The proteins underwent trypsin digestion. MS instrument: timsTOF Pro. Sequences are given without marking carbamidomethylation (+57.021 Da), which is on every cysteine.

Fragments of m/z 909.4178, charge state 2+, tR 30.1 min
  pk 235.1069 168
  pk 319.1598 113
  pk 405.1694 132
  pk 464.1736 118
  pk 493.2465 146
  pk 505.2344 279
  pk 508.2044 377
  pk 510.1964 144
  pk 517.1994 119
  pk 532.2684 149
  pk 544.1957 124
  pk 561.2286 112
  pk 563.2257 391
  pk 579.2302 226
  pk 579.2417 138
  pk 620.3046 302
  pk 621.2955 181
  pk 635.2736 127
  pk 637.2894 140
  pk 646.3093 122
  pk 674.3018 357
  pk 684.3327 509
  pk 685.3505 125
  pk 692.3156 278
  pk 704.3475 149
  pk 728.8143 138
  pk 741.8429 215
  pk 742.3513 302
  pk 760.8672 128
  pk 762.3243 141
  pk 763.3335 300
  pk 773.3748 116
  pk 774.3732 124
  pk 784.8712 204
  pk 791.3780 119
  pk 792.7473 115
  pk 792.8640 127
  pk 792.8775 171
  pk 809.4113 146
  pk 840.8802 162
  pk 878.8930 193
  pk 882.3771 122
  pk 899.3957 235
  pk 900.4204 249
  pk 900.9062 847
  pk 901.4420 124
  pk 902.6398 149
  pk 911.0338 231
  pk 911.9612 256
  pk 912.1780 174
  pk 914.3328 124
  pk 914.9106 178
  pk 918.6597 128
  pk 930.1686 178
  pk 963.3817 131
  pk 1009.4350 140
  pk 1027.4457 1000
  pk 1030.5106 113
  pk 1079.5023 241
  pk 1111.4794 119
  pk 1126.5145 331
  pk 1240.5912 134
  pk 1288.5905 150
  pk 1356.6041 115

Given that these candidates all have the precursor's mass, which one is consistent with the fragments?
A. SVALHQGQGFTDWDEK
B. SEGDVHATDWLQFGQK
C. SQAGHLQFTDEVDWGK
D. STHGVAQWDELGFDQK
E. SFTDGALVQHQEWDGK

It's E: SFTDGALVQHQEWDGK.

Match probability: 99%
Marked peaks: 319.1598 y3 +DGK; 505.2344 y4 +W; 762.3243 y6 +QE; 899.3957 y7 +H; 1027.4457 y8 +Q; 1126.5145 y9 +V; 620.3046 y10 2+ +L; 684.3327 y12 2+ +GA; 741.8429 y13 2+ +D; 235.1069 b2 +SF; 508.2044 b5 +TDG; 579.2417 b6 +A; 692.3156 b7 +L; 791.3780 b8 +V; 882.3771 y7-NH3; 1009.4350 y8-H2O; 561.2286 b6-H2O; 674.3018 b7-H2O; 773.3748 b8-H2O; 901.4420 b9-H2O; 900.4204 prec-H2O 2+; 900.9062 prec-NH3 2+; 493.2465 int. VQHQ; 742.3513 y13 2+ isotope